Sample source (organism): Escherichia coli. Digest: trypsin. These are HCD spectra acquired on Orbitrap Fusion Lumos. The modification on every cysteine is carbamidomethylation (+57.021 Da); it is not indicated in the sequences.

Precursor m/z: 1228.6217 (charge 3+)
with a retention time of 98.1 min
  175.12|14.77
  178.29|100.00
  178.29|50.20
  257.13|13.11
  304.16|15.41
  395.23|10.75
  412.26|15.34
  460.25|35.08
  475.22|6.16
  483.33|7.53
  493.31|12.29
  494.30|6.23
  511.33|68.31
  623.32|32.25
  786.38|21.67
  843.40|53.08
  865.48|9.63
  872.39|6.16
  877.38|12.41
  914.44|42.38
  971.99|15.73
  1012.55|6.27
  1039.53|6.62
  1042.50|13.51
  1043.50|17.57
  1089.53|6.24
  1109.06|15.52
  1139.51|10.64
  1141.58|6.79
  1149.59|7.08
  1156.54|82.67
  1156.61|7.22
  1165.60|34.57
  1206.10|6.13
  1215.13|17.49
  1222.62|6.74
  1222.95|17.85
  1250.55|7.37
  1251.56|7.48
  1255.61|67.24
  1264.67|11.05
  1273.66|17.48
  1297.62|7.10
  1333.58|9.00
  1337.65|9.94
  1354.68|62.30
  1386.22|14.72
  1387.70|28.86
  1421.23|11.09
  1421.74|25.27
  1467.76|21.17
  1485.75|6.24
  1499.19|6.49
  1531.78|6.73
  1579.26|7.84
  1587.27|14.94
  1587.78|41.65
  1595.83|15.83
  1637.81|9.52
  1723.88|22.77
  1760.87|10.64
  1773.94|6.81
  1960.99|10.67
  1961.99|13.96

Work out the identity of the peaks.
y1 (175.12) | int(QQ) (257.13) | y2 (304.16) | b4-NH3 (395.23) | b4 (412.26) | y4 (460.25) | int(PFET) (475.22) | a5 (483.33) | b5-H2O (493.31) | b5-NH3 (494.30) | b5 (511.33) | y5 (623.32) | y6 (786.38) | y7 (843.40) | b8 (865.48) | y8 (914.44) | b9 (1012.55) | y9 (1042.50) | y9 iso1 (1043.50) | y10-NH3 (1139.51) | y10 (1156.54) | y21++ (1206.10) | precursor-H2O+++ (1222.62) | precursor-NH3+++ (1222.95) | y11 (1255.61) | b11 (1273.66) | y12-NH3 (1337.65) | y12 (1354.68) | b12 (1387.70) | y13 (1467.76) | y27++ (1587.27) | y27++ iso1 (1587.78) | y14 (1595.83) | y15 (1723.88) | b15 (1760.87) | b17 (1960.99) | b17 iso1 (1961.99)

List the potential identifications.
QLGLVPQEFNFNPFETVQQIVVNQAGYYGVER [0.99]

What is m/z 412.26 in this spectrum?
The ion observed at m/z 412.26 is b4. It represents the first 4 residues (QLGL), charge 1+.

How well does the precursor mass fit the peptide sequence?
Compared with the calculated m/z (1228.6213), the error amounts to +0.3 ppm.

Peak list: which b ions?
b4, b5, b8, b9, b11, b12, b15 and b17.